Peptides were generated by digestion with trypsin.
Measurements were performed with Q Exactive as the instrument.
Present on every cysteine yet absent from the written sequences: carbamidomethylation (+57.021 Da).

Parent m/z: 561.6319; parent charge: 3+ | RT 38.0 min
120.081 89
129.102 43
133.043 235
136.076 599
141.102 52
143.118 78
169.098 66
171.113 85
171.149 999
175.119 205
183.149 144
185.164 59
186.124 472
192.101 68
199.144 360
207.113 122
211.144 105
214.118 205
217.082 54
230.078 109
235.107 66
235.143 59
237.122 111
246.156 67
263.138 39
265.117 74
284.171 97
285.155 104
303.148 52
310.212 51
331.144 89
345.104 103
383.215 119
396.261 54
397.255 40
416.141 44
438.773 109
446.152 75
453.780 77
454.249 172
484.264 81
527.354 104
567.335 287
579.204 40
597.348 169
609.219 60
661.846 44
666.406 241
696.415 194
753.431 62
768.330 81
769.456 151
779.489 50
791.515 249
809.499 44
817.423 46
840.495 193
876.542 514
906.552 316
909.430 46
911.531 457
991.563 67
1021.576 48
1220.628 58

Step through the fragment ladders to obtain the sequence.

For the precursor at m/z 561.6319 in charge state 3+, the neutral mass is 1681.874 Da.

From the C-terminus, the y series, with water plus one proton (19.018) as its origin:
y1 175.119: +156.101 = R
y2 246.156: +71.037 = A
y3 383.215: +137.059 = H
y4 454.249: +71.034 = A
y5 567.335: +113.086 = L/I
y6 666.406: +99.071 = V
y7 779.489: +113.083 = L/I
y8 876.542: +97.053 = P
y9 991.563: +115.021 = D
y11 1220.628: +229.065 = possibly D + N
From the final y ion to the full peptide (MH+): 462.25 = a gap (residues unknown)

The steps fix <gap 462.25><gap 229.065>DPLVLAHAR, where a mass stands for residues that they leave open. L stands for leucine or isoleucine, which have the same mass.

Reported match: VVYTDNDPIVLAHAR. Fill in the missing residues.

- VVYT: calculated 462.248, observed 462.25
- DN: calculated 229.070, observed 229.065
Peptide mass: 1681.879 Da (calculated).

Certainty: highly likely
Fragment matches: Imm-Y (136.076) | a2 (171.149) | y1 (175.119) | int. PI-CO (183.149) | b2 (199.144) | int. PI (211.144) | int. TD (217.082) | int. DN (230.078) | int. VY-CO (235.143) | int. YT-CO (237.122) | y2 (246.156) | int. VY (263.138) | int. YT (265.117) | y5++ (284.171) | int. PIV (310.212) | int. DND (345.104) | y3 (383.215) | y8++ (438.773) | int. TDND (446.152) | y4 (454.249) | y5 (567.335) | y6 (666.406) | y7 (779.489) | y8 (876.542) | y9 (991.563) | y11 (1220.628)